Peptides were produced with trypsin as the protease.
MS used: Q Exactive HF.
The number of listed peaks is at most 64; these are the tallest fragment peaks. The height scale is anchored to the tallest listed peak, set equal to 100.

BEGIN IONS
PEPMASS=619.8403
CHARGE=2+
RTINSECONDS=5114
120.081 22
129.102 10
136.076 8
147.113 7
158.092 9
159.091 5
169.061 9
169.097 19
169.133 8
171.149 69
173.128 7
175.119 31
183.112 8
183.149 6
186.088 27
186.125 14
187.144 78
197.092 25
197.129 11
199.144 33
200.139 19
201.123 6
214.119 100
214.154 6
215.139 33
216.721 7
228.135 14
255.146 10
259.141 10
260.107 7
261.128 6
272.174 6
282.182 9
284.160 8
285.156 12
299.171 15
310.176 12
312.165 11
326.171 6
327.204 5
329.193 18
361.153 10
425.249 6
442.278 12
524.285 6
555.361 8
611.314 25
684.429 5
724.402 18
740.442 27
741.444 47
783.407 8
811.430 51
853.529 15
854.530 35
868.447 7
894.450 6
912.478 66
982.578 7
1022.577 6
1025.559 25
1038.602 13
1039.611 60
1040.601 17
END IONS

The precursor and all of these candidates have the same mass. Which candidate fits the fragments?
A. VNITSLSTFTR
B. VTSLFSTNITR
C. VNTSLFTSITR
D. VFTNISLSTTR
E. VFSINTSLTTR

Answer: A
b and y ions with a match: 9 for A, 2 for B, 4 for C, 1 for D and 1 for E.

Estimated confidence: 0.99
Peak identities:
* 175.119 = y1+
* 524.285 = y4+
* 611.314 = y5+
* 724.402 = y6+
* 811.430 = y7+
* 912.478 = y8+
* 1025.559 = y9+
* 214.119 = b2+
* 327.204 = b3+
* 158.092 = y1-NH3+
* 259.141 = y2-NH3+
* 197.092 = b2-NH3+
* 310.176 = b3-NH3+
* 186.125 = a2+
* 120.081 = imm. F
Further peaks fit a co-eluting peptide: VVGQLGQILGPR/2 at m/z 618.87, with b2+ 199.144, y2+ 272.174, y3+ 329.193, y4+ 442.278, y5+ 555.361, y7+ 740.442, y8+ 853.529, y10+ 1038.602